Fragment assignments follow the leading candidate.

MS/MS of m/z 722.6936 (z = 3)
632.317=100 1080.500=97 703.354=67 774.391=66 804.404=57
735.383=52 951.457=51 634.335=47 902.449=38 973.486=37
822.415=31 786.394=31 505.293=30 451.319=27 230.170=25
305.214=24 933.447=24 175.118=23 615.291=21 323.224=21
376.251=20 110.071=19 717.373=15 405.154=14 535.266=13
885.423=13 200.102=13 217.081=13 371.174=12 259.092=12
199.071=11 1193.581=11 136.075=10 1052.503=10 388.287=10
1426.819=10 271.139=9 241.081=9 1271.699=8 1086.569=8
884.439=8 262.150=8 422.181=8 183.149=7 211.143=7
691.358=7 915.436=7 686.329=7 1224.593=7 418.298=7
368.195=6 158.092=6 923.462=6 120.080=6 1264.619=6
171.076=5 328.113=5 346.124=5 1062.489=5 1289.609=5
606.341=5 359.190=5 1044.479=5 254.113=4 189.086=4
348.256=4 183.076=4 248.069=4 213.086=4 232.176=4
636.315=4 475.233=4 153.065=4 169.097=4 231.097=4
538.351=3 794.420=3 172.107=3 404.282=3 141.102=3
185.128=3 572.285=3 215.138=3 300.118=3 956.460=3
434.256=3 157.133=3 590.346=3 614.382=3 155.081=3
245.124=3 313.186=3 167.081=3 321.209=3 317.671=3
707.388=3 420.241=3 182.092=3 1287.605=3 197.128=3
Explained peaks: 175.118 is y1+ | 262.150 is y2+ | 422.181 is y3+ | 535.266 is y4+ | 632.317 is y5+ | 703.354 is y6+ | 774.391 is y7+ | 902.449 is y8+ | 973.486 is y9+ | 1086.569 is y10+ | 376.251 is b1+ | 505.293 is b2+ | 634.335 is b3+ | 735.383 is b4+ | 822.415 is b5+ | 951.457 is b6+ | 1080.500 is b7+ | 1193.581 is b8+ | 1264.619 is b9+ | 158.092 is y1-NH3+ | 245.124 is y2-NH3+ | 405.154 is y3-NH3+ | 615.291 is y5-NH3+ | 686.329 is y6-NH3+ | 884.439 is y8-H2O+ | 885.423 is y8-NH3+ | 956.460 is y9-NH3+ | 717.373 is b4-H2O+ | 804.404 is b5-H2O+ | 933.447 is b6-H2O+ | 1062.489 is b7-H2O+ | 348.256 is a1+ | 606.341 is a3+ | 707.388 is a4+ | 794.420 is a5+ | 923.462 is a6+ | 1052.503 is a7+ | 141.102 is internal-AP-CO | 157.133 is internal-LA-CO | 169.097 is internal-AP | 171.076 is internal-TS-H2O | 172.107 is internal-AQ-CO | 183.149 is internal-PL-CO | 185.128 is internal-LA | 189.086 is internal-TS | 199.071 is internal-SE-H2O | 200.102 is internal-AQ | 211.143 is internal-PL | 213.086 is internal-ET-H2O | 217.081 is internal-SE | 231.097 is internal-ET | 241.081 is internal-EE-H2O | 248.069 is internal-C[Carbamidomethyl]S | 259.092 is internal-EE | 271.139 is internal-AQA | 313.186 is internal-LAQ | 328.113 is internal-SEE-H2O | 346.124 is internal-SEE | 371.174 is internal-PLC[Carbamidomethyl] | 305.214 is cleaved tag
Best hit: [TMTpro]-AEETSEELAQAAPLC[Carbamidomethyl]SR (prob. 99%)
Modifications: a TMTpro tag on the N-terminus and carbamidomethylation on C15 | Calculated monoisotopic mass: 2165.0595 Da | Error: -0.2 ppm | Matched intensity: 79% | Bond coverage: 16 of 16 | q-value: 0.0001 | Protein: Ribosome biogenesis protein BOP1 (Bop1, P97452) | Protein positions: 80-96 | Taxon: Mus musculus | Observed mass: 2165.059 Da | Order not fixed by the main ion series: none

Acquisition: In terms of species, the sample is from Mus musculus. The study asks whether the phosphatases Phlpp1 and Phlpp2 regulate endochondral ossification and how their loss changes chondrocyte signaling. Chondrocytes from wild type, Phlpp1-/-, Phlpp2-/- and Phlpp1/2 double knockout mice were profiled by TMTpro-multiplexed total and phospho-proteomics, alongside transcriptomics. Sample conditions: material: chondrocytes; extract: total protein (unenriched); fraction: 10. The digestion used trypsin. Tandem mass spectra were obtained on Orbitrap Fusion Lumos.